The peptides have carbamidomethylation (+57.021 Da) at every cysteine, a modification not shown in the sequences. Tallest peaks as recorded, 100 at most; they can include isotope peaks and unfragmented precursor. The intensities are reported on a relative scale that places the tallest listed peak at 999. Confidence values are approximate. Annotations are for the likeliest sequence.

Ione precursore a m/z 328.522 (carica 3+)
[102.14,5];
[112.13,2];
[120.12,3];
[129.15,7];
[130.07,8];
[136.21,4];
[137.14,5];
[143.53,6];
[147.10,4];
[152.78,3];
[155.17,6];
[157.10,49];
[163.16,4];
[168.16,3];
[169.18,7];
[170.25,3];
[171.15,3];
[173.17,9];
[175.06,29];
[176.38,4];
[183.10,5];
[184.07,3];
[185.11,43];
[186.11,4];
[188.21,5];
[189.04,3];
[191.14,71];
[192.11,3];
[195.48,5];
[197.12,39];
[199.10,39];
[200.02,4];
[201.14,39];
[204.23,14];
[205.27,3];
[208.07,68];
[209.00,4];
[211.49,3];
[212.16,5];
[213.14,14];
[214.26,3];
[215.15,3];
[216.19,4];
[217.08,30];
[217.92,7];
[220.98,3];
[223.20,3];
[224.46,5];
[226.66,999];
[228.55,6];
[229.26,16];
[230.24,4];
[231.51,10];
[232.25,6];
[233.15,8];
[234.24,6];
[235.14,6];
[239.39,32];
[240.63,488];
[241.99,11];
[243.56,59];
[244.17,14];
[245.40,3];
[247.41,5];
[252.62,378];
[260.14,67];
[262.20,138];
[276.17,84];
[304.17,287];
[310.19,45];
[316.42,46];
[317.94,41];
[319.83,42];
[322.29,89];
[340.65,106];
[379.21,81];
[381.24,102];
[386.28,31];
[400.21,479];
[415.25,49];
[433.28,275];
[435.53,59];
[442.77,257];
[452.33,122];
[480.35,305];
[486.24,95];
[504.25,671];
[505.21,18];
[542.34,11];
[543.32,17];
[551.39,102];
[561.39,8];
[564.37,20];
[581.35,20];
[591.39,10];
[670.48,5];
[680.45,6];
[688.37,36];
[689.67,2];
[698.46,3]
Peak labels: 185.11 y1 +R[+10.0083] | 480.35 y3 +R[+10.0083]E | 340.65 y5^2+ +VT | 442.77 y7^2+ +FG | 304.17 b3 +VFG | 504.25 b5 +VT | 252.62 b5^2+ | 400.21 b7^2+ +R[+10.0083]E | 486.24 b5-18 | 276.17 a3 | 240.63 y3^2+ or y6-18^3+ | 505.21 b5 M+1
Top hit: VFGVTR[+10.0083]ER[+10.0083] [fair]
Neutral mass: 982.544 Da

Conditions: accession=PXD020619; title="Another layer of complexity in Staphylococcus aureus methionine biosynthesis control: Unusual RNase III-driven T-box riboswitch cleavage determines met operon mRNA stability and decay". Species: Staphylococcus aureus subsp. aureus str. Newman. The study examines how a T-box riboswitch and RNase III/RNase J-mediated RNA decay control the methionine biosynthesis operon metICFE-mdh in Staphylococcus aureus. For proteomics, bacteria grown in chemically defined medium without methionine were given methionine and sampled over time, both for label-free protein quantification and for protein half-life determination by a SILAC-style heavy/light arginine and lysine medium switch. Sample conditions: strain: Newman; material: cells; medium: chemically defined medium without methionine; treatment: methionine addition after methionine deprivation; dose: 10 mM methionine. Proteins were digested with trypsin. The fragment scans are low resolution (about ±0.5 m/z).